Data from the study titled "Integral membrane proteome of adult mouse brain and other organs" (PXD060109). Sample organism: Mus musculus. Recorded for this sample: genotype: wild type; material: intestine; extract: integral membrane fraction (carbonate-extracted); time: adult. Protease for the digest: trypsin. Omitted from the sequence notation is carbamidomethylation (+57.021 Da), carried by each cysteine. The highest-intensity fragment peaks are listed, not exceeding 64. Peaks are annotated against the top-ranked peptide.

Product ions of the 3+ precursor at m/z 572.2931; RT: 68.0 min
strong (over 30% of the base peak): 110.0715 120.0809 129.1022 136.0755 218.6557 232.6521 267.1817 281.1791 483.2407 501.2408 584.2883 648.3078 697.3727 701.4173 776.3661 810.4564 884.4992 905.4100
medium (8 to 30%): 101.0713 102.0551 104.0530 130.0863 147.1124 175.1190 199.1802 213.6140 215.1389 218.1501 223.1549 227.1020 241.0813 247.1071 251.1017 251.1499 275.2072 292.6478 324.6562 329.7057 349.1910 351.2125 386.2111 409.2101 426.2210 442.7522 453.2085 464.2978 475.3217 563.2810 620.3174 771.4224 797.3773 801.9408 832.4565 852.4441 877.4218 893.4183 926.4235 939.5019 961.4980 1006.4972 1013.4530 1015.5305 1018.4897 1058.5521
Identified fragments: 101.0713 = imm. Q, 102.0551 = imm. E, 110.0715 = imm. H, 120.0809 = imm. F, 175.1190 = y1, 213.6140 = y3++, 215.1389 = internal LT, 292.6478 = y5++, 324.6562 = b5++, 349.1910 = y6++, 426.2210 = y3, 453.2085 = b7++, 483.2407 = y4, 501.2408 = b4, 584.2883 = y5, 620.3174 = a5, 648.3078 = b5, 697.3727 = y6, 776.3661 = b6, 810.4564 = y7, 905.4100 = b7, 939.5019 = y8, 1018.4897 = b8
Match: RSEQFQEILTGHNR - high, 99%
Chemical formula: C72H115N25O24
Intensity explained: 49%
Cleavages seen: 9 of 13
From protein: Guanylyl cyclase C (Gucy2c, Q3UWA6)
Organism: Mus musculus
Precursor neutral mass: 1713.857 Da
Residues the ladder does not order: R1-Q4, H12-N13
Likely interfering peptide: LPRPPPPEMPESLKK [z=3] - 147.1124 = y1, 275.2072 = y2, 464.2978 = b4, 475.3217 = y4, 701.4173 = y6, 832.4565 = y7, 884.4992 = b8, 961.4980 = y8, 1015.5305 = b9, 1058.5521 = y9